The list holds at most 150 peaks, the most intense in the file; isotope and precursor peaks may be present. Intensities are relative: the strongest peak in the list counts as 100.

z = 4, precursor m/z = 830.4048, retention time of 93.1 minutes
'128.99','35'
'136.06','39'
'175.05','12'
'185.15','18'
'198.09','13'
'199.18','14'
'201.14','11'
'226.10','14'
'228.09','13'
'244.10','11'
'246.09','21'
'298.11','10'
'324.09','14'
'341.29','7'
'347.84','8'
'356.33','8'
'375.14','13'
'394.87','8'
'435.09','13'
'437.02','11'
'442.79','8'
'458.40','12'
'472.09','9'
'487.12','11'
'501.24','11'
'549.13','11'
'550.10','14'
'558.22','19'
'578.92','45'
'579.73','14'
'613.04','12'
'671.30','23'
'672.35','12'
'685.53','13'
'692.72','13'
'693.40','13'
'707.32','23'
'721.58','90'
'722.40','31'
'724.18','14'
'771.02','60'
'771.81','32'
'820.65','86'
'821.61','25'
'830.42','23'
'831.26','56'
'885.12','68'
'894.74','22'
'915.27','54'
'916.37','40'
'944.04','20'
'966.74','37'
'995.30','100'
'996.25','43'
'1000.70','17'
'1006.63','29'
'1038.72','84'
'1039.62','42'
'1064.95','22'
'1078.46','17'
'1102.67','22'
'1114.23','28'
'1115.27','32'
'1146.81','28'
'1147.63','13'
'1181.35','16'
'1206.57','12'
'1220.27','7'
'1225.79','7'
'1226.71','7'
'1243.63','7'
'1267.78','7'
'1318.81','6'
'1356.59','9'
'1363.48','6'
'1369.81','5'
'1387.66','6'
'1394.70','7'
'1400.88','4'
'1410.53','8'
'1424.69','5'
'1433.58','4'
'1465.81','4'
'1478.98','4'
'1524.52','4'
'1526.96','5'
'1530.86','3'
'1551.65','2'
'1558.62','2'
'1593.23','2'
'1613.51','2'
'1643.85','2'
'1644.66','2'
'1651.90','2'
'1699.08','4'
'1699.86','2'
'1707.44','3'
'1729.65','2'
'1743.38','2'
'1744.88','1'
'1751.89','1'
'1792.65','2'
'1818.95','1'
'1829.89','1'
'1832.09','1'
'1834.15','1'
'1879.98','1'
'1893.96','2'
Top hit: DAHYALEDLSQSGYEVVGLDWTIRPQEAR, 99%
Formula: C146H220N40O49
Theoretical neutral mass: 3317.5953 Da
Intensity explained: 52%
Backbone bonds with an ion: 17 of 28
Precursor neutral mass: 3317.590 Da
Peak identities: imm(Y) (136.06), y1 (175.05), y2-H2O (228.09), b4++ (244.10), y2 (246.09), b3 (324.09), y3 (375.14), y7++ (435.09), b8++ (458.40), b4 (487.12), b5 or b10++ (558.22), y9++ (578.92), b6 (671.30), b6 isotope (672.35), y18+++ or y11++ (692.72), y12++ (721.58), y13++ (771.02), y14++ (820.65), y15++ (885.12), b8 (915.27), b8 isotope (916.37), y16++ (966.74), y17++ (995.30), y18++ (1038.72), y19++ (1102.67), b10 (1115.27), b22++ (1225.79), b11 (1243.63), b13 (1387.66), y12-NH3 (1424.69), y28-H2O++ (1593.23)

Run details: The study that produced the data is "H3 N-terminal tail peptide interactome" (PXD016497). organism=Xenopus laevis. Experimental condition: material: egg extract; extract: biotinylated H3.3 N-terminal tail peptide pull-down, streptavidin beads. Proteolysis was carried out with trypsin. Measured on Orbitrap Fusion (HCD). Fragments were measured at unit resolution, so match them within 0.5 m/z.